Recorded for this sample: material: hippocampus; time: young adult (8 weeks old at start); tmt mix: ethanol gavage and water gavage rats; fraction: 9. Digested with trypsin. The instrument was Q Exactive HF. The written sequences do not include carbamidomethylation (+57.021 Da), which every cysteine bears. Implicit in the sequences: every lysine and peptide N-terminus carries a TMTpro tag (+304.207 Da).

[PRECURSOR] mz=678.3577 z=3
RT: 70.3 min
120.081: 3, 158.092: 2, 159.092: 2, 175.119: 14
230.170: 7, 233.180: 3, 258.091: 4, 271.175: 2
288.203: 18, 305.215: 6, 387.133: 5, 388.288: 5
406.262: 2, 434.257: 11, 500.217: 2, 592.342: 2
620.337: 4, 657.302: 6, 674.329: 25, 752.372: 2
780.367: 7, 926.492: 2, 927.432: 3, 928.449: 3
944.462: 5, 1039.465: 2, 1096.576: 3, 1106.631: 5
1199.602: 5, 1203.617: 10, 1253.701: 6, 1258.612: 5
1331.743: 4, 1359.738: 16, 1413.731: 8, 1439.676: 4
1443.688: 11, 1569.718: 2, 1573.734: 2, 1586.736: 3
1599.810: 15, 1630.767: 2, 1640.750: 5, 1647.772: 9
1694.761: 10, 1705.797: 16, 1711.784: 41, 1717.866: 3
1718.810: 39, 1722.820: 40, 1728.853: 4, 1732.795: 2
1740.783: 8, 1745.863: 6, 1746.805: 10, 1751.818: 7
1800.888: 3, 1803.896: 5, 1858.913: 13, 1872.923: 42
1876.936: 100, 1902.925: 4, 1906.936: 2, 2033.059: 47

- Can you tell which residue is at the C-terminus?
  Arginine, i.e. R.

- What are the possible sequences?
  EWCFKPCEIR
Confidence in the match: near certain, 99%
Competing matches: none close

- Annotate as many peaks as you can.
  175.119 = y1, 288.203 = y2, 674.329 = y5, 1106.631 = y6, 1253.701 = y7, 1413.731 = y8, 1599.810 = y9, 434.257 = b1, 620.337 = b2, 780.367 = b3, 927.432 = b4, 1359.738 = b5, 1745.863 = b8, 158.092 = y1-NH3, 271.175 = y2-NH3, 657.302 = y5-NH3, 406.262 = a1, 592.342 = a2, 752.372 = a3, 1331.743 = a5, 1717.866 = a8, 2033.059 = p, 387.133 = int. PCE, 500.217 = int. PCEI, 926.492 = int. WCFK, 120.081 = imm(F), 159.092 = imm(W), 305.215 = intact tag